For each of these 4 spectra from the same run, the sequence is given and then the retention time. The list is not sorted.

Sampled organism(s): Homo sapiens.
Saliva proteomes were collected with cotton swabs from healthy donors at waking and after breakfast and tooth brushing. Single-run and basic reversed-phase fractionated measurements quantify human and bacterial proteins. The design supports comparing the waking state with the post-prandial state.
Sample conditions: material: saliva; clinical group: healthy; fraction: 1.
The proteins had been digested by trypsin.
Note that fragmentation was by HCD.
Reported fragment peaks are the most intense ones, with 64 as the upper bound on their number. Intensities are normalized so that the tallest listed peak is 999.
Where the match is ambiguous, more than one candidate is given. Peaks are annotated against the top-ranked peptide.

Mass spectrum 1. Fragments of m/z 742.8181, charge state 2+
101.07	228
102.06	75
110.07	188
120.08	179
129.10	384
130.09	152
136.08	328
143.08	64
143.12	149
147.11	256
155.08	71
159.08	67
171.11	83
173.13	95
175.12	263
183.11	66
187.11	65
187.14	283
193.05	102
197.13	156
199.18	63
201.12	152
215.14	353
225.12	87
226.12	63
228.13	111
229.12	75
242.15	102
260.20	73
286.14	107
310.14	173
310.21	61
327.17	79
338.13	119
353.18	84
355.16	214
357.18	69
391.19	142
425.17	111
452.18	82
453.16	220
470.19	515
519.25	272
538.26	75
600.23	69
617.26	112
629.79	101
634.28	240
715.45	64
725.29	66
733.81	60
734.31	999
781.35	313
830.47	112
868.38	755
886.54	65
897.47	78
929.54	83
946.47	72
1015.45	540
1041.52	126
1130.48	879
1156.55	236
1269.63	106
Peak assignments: Q immonium = 101.07; E immonium = 102.06; F immonium = 120.08; y1 = 175.12; a3 = 327.17; b3-17 = 338.13; b3 = 355.16; y3 = 391.19; b4-18 = 452.18; b4-17 = 453.16; b4 = 470.19; y4 = 519.25; b5-17 = 600.23; b5 = 617.26; y10(2+) = 629.79; y5 = 634.28; precursor-18(2+) = 733.81; precursor-17(2+) = 734.31; y6 = 781.35; y7 = 868.38; y8 = 1015.45; y9 = 1130.48
Proposed peptide: [-17.0265]-QDKDFSFDQSER
Probability correct: 99%
RT (min): 68.2

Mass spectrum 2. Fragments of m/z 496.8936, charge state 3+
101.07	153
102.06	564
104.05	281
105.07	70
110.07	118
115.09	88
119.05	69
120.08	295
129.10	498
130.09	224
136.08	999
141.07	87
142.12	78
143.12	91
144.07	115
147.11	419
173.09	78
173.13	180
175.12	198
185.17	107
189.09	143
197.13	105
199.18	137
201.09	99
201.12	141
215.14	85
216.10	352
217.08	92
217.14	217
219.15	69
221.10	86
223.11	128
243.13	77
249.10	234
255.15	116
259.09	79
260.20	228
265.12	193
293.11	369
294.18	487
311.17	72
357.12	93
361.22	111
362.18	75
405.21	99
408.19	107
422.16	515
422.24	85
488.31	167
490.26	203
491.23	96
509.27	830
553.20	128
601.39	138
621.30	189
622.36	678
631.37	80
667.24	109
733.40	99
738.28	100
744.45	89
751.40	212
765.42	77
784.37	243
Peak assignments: Q immonium = 101.07; E immonium = 102.06; M immonium = 104.05; F immonium = 120.08; y1-18 = 129.10; y1-17 = 130.09; Y immonium = 136.08; y1 = 147.11; int AE-28 = 173.09; int IS-28 = 173.13; int AE = 201.09; int IS = 201.12; int EI-28 = 215.14; int SQ = 216.10; int EI = 243.13; int EE = 259.09; a2 = 265.12; b2 = 293.11; y2 = 294.18; y3-17 = 405.21; b3 = 422.16; y3 = 422.24; y4 = 509.27; b4 = 553.20; y5 = 622.36; b5 = 667.24; b6 = 738.28; y6 = 751.40
Proposed peptide: YEEMNAEISQFK
Probability correct: 99%
RT (min): 74.5

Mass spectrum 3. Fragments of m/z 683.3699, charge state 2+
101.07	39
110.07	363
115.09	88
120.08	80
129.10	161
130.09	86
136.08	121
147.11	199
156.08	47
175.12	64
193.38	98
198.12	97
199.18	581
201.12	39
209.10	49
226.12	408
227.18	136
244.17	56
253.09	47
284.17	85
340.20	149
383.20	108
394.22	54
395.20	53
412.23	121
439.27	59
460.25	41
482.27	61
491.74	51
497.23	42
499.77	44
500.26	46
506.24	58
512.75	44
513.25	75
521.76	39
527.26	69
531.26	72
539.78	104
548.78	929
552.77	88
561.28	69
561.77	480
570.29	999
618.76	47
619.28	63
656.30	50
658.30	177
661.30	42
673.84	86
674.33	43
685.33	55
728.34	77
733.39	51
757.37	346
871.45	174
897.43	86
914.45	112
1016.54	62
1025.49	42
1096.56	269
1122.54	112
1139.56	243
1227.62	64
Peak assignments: Q immonium = 101.07; H immonium = 110.07; y1-18 = 129.10; y1-17 = 130.09; y1 = 147.11; int PQ-28 = 198.12; a2 = 199.18; int PQ = 226.12; b2 = 227.18; y2 = 284.17; int PQR[+0.9840] = 383.20; y3-18 = 394.22; y3-17 = 395.20; y3 = 412.23; int PQR[+0.9840]V = 482.27; y8-18(2+) = 512.75; y8-17(2+) = 513.25; y8(2+) = 521.76; y4 = 527.26; y9-18(2+) = 561.28; y9-17(2+) = 561.77; y9(2+) = 570.29; y5 = 658.30; int PQR[+0.9840]VMD = 728.34; y6 = 757.37; y7-17 = 897.43; y7 = 914.45; y8-17 = 1025.49; y9-17 = 1122.54; y9 = 1139.56
Proposed peptide: LIPQR[+0.9840]VMDQHK
Probability correct: 98%
RT (min): 51.4

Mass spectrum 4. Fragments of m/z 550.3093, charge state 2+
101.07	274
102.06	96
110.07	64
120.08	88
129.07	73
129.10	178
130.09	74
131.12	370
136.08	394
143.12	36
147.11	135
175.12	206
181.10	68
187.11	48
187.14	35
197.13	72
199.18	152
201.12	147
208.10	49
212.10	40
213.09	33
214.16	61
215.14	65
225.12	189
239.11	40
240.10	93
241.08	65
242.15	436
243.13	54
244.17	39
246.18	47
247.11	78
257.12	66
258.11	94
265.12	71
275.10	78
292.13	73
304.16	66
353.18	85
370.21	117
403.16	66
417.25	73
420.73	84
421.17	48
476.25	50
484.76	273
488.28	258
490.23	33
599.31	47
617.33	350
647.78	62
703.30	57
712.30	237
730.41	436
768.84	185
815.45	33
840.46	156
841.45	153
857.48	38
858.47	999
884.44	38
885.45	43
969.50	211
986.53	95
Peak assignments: Q immonium = 101.07; E immonium = 102.06; y1 = 175.12; a2 = 214.16; int LE-28 = 215.14; b2-17 = 225.12; b2 = 242.15; int LE = 243.13; int QQ = 257.12; y2 = 304.16; b3-17 = 353.18; b3 = 370.21; y3 = 417.25; y7-18(2+) = 420.73; y8-18(2+) = 484.76; y4 = 488.28; y5-18 = 599.31; y5 = 617.33; y6 = 730.41; y7-18 = 840.46; y7-17 = 841.45; y7 = 858.47; y8-17 = 969.50; y8 = 986.53
Proposed peptide: IQQLEALQ[+0.9840]R
Probability correct: 99%
RT (min): 58.5